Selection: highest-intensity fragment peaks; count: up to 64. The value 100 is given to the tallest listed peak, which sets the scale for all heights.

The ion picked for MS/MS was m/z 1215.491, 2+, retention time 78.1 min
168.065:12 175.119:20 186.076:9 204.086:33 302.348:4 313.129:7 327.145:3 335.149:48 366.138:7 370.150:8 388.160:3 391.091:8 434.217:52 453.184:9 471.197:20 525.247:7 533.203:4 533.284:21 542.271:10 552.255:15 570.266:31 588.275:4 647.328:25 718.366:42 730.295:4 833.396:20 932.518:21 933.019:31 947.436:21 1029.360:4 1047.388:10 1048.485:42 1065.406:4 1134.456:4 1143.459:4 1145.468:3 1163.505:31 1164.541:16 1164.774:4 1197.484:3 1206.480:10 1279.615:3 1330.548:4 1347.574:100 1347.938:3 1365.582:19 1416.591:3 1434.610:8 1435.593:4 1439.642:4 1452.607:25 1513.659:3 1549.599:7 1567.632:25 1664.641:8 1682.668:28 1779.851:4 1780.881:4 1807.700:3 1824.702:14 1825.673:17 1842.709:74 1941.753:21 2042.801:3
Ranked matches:
#1 GSWGTVC[Carbamidomethyl]DDSW[Oxidation]DTNDANVVC[Carbamidomethyl]R: high
Mods: carbamidomethylation on C7, oxidation on W11 and carbamidomethylation on C20 | Molecular formula: C98H144N30O39S2 | Theoretical neutral mass: 2428.9648 Da | Explained intensity: 77% | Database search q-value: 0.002 | Source protein: Scavenger receptor cysteine-rich domain-containing protein DMBT1 (DMBT1, Q9UGM3) | Stretches of unproven order: G1-S2, W3-G4
Labelled peaks: 175.119 (y1) | 313.129 (b3-H2O) | 335.149 (y2) | 370.150 (b4-H2O) | 388.160 (b4) | 391.091 (internal-C[Carbamidomethyl]DD) | 434.217 (y3) | 471.197 (b5-H2O) | 533.284 (y4) | 570.266 (b6-H2O) | 588.275 (b6) | 647.328 (y5) | 718.366 (y6) | 730.295 (b7-H2O) | 833.396 (y7) | 947.436 (y8) | 1047.388 (b10-H2O) | 1048.485 (y9) | 1065.406 (b10) | 1134.456 (y19-H2O(2+)) | 1143.459 (y19(2+)) | 1163.505 (y10) | 1206.480 (p-H2O(2+)) | 1347.574 (y11-H2O) | 1365.582 (y11) | 1434.610 (y12-H2O) | 1435.593 (y12-NH3) | 1452.607 (y12) | 1567.632 (y13) | 1664.641 (y14-H2O) | 1682.668 (y14) | 1824.702 (y15-H2O) | 1825.673 (y15-NH3) | 1842.709 (y15) | 1941.753 (y16) | 2042.801 (y17)

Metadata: Enzymatic digestion was performed using trypsin.